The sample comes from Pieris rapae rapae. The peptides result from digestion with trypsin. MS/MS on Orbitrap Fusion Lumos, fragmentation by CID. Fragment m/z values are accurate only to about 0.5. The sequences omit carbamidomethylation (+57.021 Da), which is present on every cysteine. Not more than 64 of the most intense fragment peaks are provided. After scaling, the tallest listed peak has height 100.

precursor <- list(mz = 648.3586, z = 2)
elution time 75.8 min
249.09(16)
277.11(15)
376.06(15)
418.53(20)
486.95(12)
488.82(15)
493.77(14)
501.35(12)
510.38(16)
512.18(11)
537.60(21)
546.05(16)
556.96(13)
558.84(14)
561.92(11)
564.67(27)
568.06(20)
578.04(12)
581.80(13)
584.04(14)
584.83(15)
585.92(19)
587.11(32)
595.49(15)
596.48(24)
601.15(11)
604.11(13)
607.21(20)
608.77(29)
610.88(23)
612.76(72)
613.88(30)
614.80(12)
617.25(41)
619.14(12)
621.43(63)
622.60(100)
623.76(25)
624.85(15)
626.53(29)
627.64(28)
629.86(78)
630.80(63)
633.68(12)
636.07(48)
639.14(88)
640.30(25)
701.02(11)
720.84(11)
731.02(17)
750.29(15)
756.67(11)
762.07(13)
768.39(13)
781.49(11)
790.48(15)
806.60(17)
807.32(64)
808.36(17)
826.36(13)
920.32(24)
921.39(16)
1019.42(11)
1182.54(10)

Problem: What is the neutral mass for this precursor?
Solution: The value is 1294.703 Da, the product of (m/z − 1.00728) and 2.

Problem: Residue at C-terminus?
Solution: R, arginine.

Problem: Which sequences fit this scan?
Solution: IYVIGGFNGISR
Confidence: secure, 99%

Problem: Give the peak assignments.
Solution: 807.32: y8 | 920.32: y9 | 1019.42: y10 | 510.38: y10++ | 1182.54: y11 | 277.11: b2 | 249.09: a2 | 376.06: b3 or y7++ | 750.29: y7 or b7 | 639.14: prec-H2O++ | 808.36: y8 13C

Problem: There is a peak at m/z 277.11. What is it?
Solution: The signal at m/z 277.11 is annotated b2: the first 2 residues (IY), charge 1+.

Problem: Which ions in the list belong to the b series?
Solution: b2.

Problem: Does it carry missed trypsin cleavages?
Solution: No site was missed.